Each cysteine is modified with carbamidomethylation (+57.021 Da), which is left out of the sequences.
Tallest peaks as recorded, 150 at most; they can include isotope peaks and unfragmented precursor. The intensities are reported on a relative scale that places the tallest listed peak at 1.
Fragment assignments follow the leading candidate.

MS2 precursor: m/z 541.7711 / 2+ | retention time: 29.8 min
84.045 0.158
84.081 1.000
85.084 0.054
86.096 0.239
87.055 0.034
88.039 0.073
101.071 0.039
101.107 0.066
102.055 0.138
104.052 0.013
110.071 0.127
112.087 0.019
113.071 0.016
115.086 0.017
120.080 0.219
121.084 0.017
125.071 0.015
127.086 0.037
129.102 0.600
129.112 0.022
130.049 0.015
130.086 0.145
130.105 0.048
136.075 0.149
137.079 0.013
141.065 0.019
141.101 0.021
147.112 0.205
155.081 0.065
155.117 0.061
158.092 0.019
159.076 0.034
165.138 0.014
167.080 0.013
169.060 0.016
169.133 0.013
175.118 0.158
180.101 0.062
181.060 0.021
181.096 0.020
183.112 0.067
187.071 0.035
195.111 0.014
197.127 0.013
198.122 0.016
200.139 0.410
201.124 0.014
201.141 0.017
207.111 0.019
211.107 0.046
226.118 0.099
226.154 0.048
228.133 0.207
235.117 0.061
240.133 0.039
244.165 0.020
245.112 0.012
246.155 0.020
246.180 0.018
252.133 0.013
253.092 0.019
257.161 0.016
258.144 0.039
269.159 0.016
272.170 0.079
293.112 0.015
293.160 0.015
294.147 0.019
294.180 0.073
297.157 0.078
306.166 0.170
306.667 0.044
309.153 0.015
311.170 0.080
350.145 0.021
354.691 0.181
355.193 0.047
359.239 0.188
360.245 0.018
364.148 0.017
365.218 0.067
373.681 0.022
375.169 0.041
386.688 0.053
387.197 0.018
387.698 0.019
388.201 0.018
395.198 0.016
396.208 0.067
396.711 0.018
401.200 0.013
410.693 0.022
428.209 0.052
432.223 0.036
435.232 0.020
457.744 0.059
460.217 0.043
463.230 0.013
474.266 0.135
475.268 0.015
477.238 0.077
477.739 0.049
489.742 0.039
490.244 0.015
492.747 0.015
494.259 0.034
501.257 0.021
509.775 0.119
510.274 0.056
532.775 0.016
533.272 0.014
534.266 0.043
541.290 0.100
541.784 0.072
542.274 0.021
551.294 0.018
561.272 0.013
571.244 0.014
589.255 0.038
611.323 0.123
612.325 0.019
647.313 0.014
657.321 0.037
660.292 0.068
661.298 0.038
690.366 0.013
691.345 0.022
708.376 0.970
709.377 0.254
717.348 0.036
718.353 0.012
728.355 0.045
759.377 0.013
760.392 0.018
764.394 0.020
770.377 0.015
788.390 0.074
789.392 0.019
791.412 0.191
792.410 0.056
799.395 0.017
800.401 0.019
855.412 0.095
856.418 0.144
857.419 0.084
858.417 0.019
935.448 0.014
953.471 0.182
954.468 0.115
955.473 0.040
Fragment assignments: y(1) 175.12; y(2) 246.16; y(3) 359.24; y(4) 474.27; y(5) 611.32; y(5)(2+) 306.17; y(6) 708.38; y(6)(2+) 354.69; y(7) 855.41; y(7)(2+) 428.21; b(2) 228.13; b(3) 375.17; y(1)-NH3 158.09; y(5)-H2O(2+) 297.16; y(6)-H2O 690.37; y(6)-NH3 691.35; y(7)-CH4SO 791.41; y(7)-CH4SO(2+) 396.21; b(2)-NH3 211.11; b(3)-CH4SO 311.17; a(1) 87.06; a(2) 200.14; p-CH4SO(2+) 509.78; internal PHD 350.15; internal PHDL 463.23; internal PHDLA 534.27; imm L/I 86.10; imm D 88.04; imm M 104.05; imm H 110.07; imm R-NH3 112.09; imm R 129.11; a(2) isotope 201.14; y(5)(2+) isotope 306.67; y(6)(2+) isotope 355.19; y(3) isotope 360.25; y(7)-CH4SO(2+) isotope 396.71; y(4) isotope 475.27; p-CH4SO(2+) isotope 510.27; y(5) isotope 612.33; y(6) isotope 709.38; y(7)-CH4SO isotope 792.41
Proposed sequence: NLM[Oxidation]PHDLAR
Est. probability: 90%
Lower-ranked matches: none in contention
Precursor error: -5.7 ppm
Source protein: acetyl-CoA C-acyltransferase (MEDL_21777, A0A8S3RL88)
Residues: 68-76
Residues the ladder does not order: N1-L2
Another precursor seems to contribute: KPGAAYEAFK (2+, m/z 541.29): y(1) 147.11; b(2) 226.15; y(2) 294.18; y(3) 365.22; y(4) 494.26; y(5) 657.32; y(6) 728.36; b(8) 788.39; y(7) 799.40; y(8) 856.42; y(9) 953.47

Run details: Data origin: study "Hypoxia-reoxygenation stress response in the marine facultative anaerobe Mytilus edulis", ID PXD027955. The sample was taken from Mytilus edulis. Sample conditions: material: digestive gland mitochondria; extract: phosphoprotein enrichment; treatment: hypoxia-reoxygenation (10 min anoxia, 15 min reoxygenation). Proteolysis was carried out with trypsin. Instrument | Q Exactive.